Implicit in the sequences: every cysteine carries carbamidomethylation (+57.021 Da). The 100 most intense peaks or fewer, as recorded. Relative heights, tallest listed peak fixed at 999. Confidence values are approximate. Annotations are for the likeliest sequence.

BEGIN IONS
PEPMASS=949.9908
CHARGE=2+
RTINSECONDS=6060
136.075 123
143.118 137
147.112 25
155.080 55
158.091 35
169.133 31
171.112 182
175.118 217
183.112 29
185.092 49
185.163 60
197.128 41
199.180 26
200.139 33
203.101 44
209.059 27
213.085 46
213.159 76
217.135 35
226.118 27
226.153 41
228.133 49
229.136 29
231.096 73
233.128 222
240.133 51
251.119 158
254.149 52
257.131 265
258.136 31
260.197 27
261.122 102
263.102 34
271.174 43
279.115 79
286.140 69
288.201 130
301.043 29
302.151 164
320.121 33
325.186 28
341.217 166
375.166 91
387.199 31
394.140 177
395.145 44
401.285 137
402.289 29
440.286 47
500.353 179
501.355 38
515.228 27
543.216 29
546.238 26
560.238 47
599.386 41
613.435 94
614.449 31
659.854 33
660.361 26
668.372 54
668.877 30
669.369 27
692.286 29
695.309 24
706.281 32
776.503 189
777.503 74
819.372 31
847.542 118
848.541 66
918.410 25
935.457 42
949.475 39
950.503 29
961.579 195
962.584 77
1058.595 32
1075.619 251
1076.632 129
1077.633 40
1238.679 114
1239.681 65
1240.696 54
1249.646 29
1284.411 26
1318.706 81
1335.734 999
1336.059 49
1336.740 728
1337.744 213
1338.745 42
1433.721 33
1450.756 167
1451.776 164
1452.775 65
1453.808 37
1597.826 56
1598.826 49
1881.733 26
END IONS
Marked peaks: 175.118: y1 | 288.201: y2 | 401.285: y3 | 500.353: y4 | 613.435: y5 | 776.503: y6 | 847.542: y7 | 961.579: y8 | 1075.619: y9 | 1238.679: y10 | 1335.734: y11 | 668.372: y11^2 | 1450.756: y12 | 1597.826: y13 | 171.112: b2 | 302.151: b3 | 158.091: y1-17 | 271.174: y2-17 | 1058.595: y9-17 | 1318.706: y11-17 | 659.854: y11-17^2 | 1433.721: y12-17 | 546.238: b5-18 | 143.118: a2 | 185.092: int DP-28 | 185.163: int IV-28 | 213.085: int DP | 213.159: int IV | 233.128: int PY-28 | 251.119: int MF-28 | 261.122: int PY | 263.102: int FD | 279.115: int MF | 375.166: int PYN | 394.140: int MFD | 136.075: imm. Y | 395.145: int MFD 13C | 402.289: y3 13C | 501.355: y4 13C | 660.361: y11-17^2 13C | 668.877: y11^2 13C | 777.503: y6 13C | 848.541: y7 13C | 962.584: y8 13C | 1076.632: y9 13C | 1077.633: y9 13C2 | 1239.681: y10 13C | 1336.740: y11 13C | 1337.744: y11 13C2 | 1338.745: y11 13C3 | 1598.826: y13 13C
Matches: {"GLMFDPYNNAYIVILR": "almost certain"}
Molecular formula: C89H135N21O23S; Theoretical neutral mass: 1897.9760 Da; Intensity explained: 74%; Backbone bonds with an ion: 14 of 15; Taxon: Nitrospira moscoviensis; Stretches of unproven order: G1-L2

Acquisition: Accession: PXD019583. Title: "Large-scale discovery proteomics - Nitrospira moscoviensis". Source organism: Nitrospira moscoviensis. Sample details: run type: fraction series; strain: M-1; genome: NZ_CP011801.1; material: cells; medium: NOB mineral salts medium with nitrite; setting: membrane bioreactor, steady state; extract: soluble protein fraction, high pH reversed-phase fractionated; fraction: high pH fraction 7. Digestion protease: trypsin. Acquisition instrument: Q Exactive.